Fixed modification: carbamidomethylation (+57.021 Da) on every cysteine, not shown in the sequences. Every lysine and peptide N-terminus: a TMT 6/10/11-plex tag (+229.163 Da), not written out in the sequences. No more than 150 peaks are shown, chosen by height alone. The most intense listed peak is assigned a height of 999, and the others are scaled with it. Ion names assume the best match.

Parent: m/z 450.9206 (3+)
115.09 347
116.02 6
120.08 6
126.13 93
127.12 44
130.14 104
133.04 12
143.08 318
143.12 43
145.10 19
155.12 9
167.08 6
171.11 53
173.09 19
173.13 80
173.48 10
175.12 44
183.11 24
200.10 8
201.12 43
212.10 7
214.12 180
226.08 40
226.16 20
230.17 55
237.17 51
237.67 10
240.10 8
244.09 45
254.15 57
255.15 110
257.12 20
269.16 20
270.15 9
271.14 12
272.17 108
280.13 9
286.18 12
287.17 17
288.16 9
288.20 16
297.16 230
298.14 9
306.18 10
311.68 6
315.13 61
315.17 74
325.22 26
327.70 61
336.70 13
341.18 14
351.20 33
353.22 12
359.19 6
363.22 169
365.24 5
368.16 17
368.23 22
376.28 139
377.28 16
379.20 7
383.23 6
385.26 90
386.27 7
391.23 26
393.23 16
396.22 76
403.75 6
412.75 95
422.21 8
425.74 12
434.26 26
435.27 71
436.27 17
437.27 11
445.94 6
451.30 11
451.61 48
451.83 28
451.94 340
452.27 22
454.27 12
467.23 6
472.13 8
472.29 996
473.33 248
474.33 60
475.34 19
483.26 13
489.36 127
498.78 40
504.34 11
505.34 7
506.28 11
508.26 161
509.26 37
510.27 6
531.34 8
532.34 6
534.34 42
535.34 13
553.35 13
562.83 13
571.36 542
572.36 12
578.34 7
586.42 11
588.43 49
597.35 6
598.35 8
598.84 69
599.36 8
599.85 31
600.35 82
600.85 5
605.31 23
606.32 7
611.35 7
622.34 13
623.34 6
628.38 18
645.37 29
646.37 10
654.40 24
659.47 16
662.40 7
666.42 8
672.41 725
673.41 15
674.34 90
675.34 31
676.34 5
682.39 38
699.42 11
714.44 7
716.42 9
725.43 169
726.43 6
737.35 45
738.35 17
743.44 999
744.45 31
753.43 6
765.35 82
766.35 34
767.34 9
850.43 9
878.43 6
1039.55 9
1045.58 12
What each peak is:
* 376.28 = y1 +K
* 473.33 = y2 +P
* 237.17 = y2++
* 586.42 = y3 +L
* 393.23 = b1 +Y
* 508.26 = b2 +D
* 605.31 = b3 +P
* 765.35 = b4 +C
* 878.43 = b5 +L
* 365.24 = a1
* 737.35 = a4
* 850.43 = a5
* 133.04 = immonium C(cam)
* 230.17 = cleaved tag
* 126.13 = reporter
* 127.12 = reporter
* 130.14 = reporter
* 237.67 = y2++ isotope
* 377.28 = y1 isotope
* 474.33 = y2 isotope
* 509.26 = b2 isotope
* 510.27 = b2 2nd isotope
* 606.32 = b3 isotope
* 738.35 = a4 isotope
* 766.35 = b4 isotope
Call: YDPCLPK
Conf.: 90%
Alternative assignments: none
PTMs: only the fixed ones | Molecular formula: C56[13C]8H101N11[15N]2O16S | Precursor mass error: -1.4 ppm | Share of listed intensity explained: 14% | Bond coverage: 6 of 6 | Protein match: Uncharacterized protein (CHLRE_07g321400v5, A0A2K3DJ22) | Location: 1445-1451 | Protein's organism: Chlamydomonas reinhardtii | Neutral mass: 1349.740 Da | Order not shown by the fragments: none

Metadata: Taxonomy: Chlamydomonas reinhardtii. The sample: material: extracellular vesicles from culture medium. Cleavage enzyme: trypsin. Instrument: Orbitrap Fusion (fragmentation by HCD).